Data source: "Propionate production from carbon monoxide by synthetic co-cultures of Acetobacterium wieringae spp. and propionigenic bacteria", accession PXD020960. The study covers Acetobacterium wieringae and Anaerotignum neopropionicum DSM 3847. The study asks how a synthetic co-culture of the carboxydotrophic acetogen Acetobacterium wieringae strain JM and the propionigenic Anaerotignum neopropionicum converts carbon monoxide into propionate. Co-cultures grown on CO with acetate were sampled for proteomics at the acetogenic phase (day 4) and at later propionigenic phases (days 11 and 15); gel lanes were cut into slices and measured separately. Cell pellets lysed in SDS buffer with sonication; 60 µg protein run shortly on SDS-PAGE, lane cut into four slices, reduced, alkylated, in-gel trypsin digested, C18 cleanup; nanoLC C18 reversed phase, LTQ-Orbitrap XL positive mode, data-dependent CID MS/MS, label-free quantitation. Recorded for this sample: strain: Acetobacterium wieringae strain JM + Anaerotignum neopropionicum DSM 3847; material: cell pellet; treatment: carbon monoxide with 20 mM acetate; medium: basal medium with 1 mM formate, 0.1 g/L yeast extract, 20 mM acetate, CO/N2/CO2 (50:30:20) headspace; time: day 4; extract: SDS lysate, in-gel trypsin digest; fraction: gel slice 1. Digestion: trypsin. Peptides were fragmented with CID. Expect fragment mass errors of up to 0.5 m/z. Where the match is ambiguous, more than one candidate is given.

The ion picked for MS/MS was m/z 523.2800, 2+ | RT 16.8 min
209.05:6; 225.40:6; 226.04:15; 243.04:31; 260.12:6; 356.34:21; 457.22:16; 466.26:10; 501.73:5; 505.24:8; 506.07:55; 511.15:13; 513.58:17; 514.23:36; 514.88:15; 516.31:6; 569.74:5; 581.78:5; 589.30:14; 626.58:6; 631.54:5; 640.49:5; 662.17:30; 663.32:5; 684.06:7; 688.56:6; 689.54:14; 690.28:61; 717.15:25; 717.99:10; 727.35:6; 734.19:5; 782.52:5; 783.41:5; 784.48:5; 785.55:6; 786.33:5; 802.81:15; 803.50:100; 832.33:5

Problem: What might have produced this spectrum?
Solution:
1. NQLTAEEIK [very strong, 99%]

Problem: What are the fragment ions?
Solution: b(2)-NH3 (226.04) | b(2) (243.04) | y(2) (260.12) | b(3) (356.34) | b(4) (457.22) | y(8)^2 (466.26) | b(5)-NH3 (511.15) | p-H2O^2 (514.23) | y(5) (589.30) | y(6) (690.28) | y(7)-H2O (785.55) | y(7) (803.50)

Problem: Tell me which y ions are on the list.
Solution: y2, y5, y6, y7 and y8.

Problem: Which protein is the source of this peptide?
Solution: Fructose-specific PTS transporter subunit EIIC (LNN31_01690, A0ABY6HIB0, Acetobacterium wieringae), residues 214 to 222; number of other genes with the same peptide: 2.

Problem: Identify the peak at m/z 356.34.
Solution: The ion b(3) gives the peak at m/z 356.34; it corresponds to the first 3 residues (NQL), charge 1+.

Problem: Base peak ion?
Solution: The peak at m/z 803.50 comes from y(7), that is, the last 7 residues (LTAEEIK), charge 1+.